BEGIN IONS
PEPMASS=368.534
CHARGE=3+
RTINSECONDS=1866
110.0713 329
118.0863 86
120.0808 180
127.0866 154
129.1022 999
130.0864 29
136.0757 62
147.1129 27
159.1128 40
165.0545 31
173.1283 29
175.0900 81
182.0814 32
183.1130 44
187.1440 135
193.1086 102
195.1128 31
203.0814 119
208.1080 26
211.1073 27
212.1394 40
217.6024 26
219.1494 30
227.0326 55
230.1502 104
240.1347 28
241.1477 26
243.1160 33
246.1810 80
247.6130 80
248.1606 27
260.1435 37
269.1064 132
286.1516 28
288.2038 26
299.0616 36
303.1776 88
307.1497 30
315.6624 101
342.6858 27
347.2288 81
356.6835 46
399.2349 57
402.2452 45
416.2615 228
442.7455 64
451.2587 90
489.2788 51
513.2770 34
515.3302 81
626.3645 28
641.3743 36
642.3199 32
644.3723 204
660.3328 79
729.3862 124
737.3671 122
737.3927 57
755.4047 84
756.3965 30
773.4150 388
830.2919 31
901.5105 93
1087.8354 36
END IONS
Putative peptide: AMKEEVQRL
Probability correct: 0.99
Also possible: none found
PTMs: none | Chemical formula: C46H82N14O15S | Monoisotopic mass: 1102.5805 Da | Backbone bonds with an ion: 6 of 8 | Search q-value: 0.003 | Protein's organism: Homo sapiens | Stretches of unproven order: A1-M2, R8-L9
Ions assigned: 175.09: a_2+; 288.20: y_2+; 399.23: y_3-NH3+; 416.26: y_3+; 442.75: y_7-NH3++; 451.26: y_7++; 513.28: EVQR internal; 515.33: y_4+; 626.36: y_5-H2O+; 644.37: y_5+; 755.40: y_6-H2O+; 773.42: y_6+; 901.51: y_7+

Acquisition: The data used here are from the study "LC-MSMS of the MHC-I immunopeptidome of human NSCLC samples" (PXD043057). Taxonomy: Homo sapiens. Conditions of this sample: material: lung tumor tissue; clinical group: non-small cell lung carcinoma; extract: MHC class I immunoprecipitation (W6/32), eluted peptides. Note that the peptides were measured with no protease digestion. Instrument for these spectra: orbitrap.